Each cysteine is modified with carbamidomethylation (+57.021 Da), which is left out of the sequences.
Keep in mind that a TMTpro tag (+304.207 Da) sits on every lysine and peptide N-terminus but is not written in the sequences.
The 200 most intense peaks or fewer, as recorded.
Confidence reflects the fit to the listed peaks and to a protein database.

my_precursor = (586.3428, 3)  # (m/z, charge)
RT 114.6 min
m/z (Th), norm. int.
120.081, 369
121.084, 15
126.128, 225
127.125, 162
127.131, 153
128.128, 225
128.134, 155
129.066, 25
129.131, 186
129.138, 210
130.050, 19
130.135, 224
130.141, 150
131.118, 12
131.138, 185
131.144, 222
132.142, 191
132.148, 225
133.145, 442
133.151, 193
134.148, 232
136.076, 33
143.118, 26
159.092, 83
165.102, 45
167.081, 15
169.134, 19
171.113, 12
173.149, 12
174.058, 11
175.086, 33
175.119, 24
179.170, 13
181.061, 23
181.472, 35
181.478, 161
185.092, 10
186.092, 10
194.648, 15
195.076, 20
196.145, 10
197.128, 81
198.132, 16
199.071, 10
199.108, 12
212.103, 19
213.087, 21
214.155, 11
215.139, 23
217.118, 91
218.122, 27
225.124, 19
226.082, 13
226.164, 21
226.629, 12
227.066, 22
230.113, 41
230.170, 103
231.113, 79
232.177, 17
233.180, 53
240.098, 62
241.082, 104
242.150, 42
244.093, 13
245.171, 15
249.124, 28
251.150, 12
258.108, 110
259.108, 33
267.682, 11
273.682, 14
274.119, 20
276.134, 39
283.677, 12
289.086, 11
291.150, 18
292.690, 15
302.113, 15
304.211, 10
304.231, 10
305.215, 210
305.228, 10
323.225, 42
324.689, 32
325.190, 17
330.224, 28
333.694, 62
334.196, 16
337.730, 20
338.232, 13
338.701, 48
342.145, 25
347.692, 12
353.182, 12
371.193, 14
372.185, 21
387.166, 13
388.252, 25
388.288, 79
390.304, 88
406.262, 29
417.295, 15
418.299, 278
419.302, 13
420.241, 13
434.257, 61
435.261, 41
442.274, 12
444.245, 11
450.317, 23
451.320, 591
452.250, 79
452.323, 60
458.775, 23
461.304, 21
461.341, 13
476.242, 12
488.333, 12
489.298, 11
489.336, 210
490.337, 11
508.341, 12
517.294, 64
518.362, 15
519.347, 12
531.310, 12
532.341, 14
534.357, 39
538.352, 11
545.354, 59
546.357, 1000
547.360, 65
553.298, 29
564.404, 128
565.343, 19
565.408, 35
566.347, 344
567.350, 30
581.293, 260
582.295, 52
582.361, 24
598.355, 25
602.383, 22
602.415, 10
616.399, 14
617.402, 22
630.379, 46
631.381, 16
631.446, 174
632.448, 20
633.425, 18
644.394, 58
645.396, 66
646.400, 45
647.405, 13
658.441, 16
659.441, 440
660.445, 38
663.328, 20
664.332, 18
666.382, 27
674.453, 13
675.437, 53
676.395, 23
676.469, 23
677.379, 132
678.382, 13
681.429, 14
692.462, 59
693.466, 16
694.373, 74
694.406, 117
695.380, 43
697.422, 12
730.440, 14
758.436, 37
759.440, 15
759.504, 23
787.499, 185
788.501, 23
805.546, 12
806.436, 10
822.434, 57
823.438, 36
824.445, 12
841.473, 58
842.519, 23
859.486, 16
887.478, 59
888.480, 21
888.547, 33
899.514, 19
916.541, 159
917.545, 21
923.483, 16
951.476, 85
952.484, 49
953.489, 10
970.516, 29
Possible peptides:
  LAGIQEFQDK [99%]
Modified residues: only the fixed ones | Theoretical neutral mass: 1756.0016 Da | Error: +2.8 ppm | Bonds covered: 9 of 9 | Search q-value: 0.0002 | Precursor neutral mass: 1756.007 Da | Residues the ladder does not order: none
Fragment annotation:
  546.357 b3
  451.320 y1
  133.145 reporter
  659.441 b4
  120.081 immonium F
  566.347 y2
  418.299 b1
  134.148 reporter
  128.128 reporter
  132.148 reporter
  126.128 reporter
  130.135 reporter
  131.144 reporter
  489.336 b2
  129.138 reporter
  305.215 cleaved tag
  133.151 reporter
  132.142 reporter
  129.131 reporter
  787.499 b5
  131.138 reporter
  631.446 a4
  127.125 reporter
  916.541 b6
  128.134 reporter
  127.131 reporter
  130.141 reporter
  677.379 y3-NH3
  694.406 y3
  258.108 int(QE)
  390.304 a1
  547.360 b3 13C
  240.098 int(QE-H2O)
  452.323 y1 13C
  841.473 y4
  338.701 y3-H2O 2+
  242.150 int(IQ)
  230.113 int(QE-CO)
  276.134 int(FQ)
  660.445 b4 13C
  888.547 a6
  567.350 y2 13C
  970.516 y5
  143.118 int(GI-CO)
  129.066 int(AG)
  788.501 b5 13C
  676.395 y3-H2O
  759.504 a5
  226.164 y1 2+
  917.545 b6 13C
  632.448 a4 13C
  899.514 b6-NH3
  121.084 immonium F 13C
  518.362 a3
  371.193 int(IQE)
  678.382 y3-NH3 13C
  461.341 a2
  419.302 b1 13C
  244.093 int(QD)
  353.182 int(IQE-H2O)
  171.113 int(GI)
  283.677 y2 2+
  490.337 b2 13C
  214.155 int(IQ-CO)
Probable second peptide in the scan: M[Oxidation]ELQEIQLK (3+, m/z 586.01): y2 564.404, b2 581.293, y3 692.462, b3 694.373, y4 805.546, b4 822.434, b5 951.476

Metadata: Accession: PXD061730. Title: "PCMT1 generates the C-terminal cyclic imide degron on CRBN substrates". Organisms in this study: Homo sapiens and Mus musculus. The sample: run type: fraction series; material: hippocampus; tmt channels: wild type and Crbn knockout mice (4 each); fraction: 10. Proteins were digested with trypsin. Fragmentation was carried out by HCD, with Orbitrap Eclipse as the instrument.